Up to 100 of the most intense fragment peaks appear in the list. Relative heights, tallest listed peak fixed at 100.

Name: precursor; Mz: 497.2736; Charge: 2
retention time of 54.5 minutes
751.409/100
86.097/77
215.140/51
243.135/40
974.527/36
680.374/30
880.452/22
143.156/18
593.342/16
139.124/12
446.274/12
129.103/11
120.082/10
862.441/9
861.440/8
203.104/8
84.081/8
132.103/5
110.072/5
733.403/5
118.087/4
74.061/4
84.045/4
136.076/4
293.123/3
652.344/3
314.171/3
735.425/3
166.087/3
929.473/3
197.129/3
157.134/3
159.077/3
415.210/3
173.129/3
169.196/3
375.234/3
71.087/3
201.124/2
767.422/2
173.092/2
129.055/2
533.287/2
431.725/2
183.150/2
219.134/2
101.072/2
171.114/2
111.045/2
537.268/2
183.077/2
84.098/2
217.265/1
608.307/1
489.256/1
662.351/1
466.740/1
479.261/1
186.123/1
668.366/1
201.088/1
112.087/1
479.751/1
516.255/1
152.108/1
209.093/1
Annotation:
m/z 751.41: y7
m/z 86.10: immonium L/I
m/z 215.14: a2
m/z 243.14: b2
m/z 680.37: y6
m/z 880.45: y8
m/z 593.34: y5
m/z 446.27: y4
m/z 120.08: immonium F
m/z 862.44: y8-H2O
m/z 733.40: y7-H2O
m/z 118.09: y1
m/z 74.06: immonium T
m/z 84.05: immonium E-H2O
m/z 314.17: b3
m/z 159.08: internal AS
m/z 375.23: y3
m/z 201.12: y2-H2O
m/z 173.09: internal EA-CO
m/z 431.73: y8-H2O²⁺
m/z 219.13: y2
m/z 183.08: internal EA-H2O
m/z 201.09: internal EA
m/z 112.09: immonium R-NH3
Suggested sequence: LEASFARTV 0.99
Precursor mass error: +3.6 ppm; Source protein: Rho family-interacting cell polarization regulator 2 (RIPOR2, Q9Y4F9); Protein's organism: Homo sapiens

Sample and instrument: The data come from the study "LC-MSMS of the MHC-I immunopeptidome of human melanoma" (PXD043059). Derived from Homo sapiens. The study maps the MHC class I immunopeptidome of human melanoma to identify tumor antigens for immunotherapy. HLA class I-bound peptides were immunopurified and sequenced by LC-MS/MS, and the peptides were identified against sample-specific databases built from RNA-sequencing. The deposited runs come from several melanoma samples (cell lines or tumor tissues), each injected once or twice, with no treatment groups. The analysis was done without digesting the sample with a protease. MS/MS acquired on orbitrap.